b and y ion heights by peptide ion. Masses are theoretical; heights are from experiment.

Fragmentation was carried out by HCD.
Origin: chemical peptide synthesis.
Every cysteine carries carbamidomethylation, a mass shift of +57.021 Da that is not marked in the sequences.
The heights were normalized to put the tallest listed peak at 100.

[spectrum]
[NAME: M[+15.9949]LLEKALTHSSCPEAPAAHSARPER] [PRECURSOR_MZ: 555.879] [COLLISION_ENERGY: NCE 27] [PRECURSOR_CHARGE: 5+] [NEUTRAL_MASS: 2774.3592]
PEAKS
175.119|1 y1;
261.127|2 b2;
308.498|1 y8+++;
358.196|1 y6++;
364.528|44 y10+++;
374.211|2 b3;
388.207|5 y11+++;
426.725|2 y7++;
462.244|7 y8++;
463.228|3 b12+++;
463.573|6 y13+++;
495.579|1 b13+++;
497.762|11 y9++;
503.253|1 b4;
527.292|1 b9++;
538.594|4 b14+++;
546.289|100 y10++;
562.273|1 b15+++;
570.808|1 b10++;
581.807|21 y11++;
594.624|1 b16+++;
614.324|1 b11++;
646.329|2 y12++;
654.306|1 y18+++;
694.339|29 b12++;
694.855|24 y13++;
807.387|16 b14++;
842.905|7 b15++

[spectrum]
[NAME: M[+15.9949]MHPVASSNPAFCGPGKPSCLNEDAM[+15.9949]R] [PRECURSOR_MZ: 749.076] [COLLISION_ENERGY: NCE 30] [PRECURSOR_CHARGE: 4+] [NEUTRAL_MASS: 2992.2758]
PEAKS
175.119|5 y1;
385.670|4 b7++;
393.191|13 y3;
416.142|9 b3;
486.207|31 b9++;
508.218|9 y4;
534.734|23 b10++;
569.913|4 y15+++;
570.252|25 b11++;
604.755|9 y10++;
612.263|5 b5;
637.261|9 y5;
643.786|10 b12++;
674.966|35 y18+++;
683.300|11 b6;
745.840|45 y13++;
751.304|12 y6;
752.312|9 b14++;
770.332|3 b7;
774.351|81 y14++;
854.366|78 y15++;
857.364|5 b8;
864.388|3 y7;
927.900|100 y16++;
963.419|13 y17++;
971.407|76 b9;
1011.945|20 y18++;
1139.497|16 b11;
1208.503|51 y10

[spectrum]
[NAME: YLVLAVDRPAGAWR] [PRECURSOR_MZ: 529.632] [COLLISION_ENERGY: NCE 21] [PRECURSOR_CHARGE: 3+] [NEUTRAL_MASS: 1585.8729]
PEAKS
175.119|1 y1;
277.155|29 b2;
329.177|1 y6++;
376.223|12 b3;
407.228|2 y7++;
464.741|3 y8++;
465.774|1 b8++;
489.307|2 b4;
514.275|13 y9++;
549.794|35 y10++;
560.344|1 b5;
606.336|56 y11++;
655.870|100 y12++;
657.347|1 y6;
659.413|1 b6;
712.412|8 y13++;
930.541|1 b8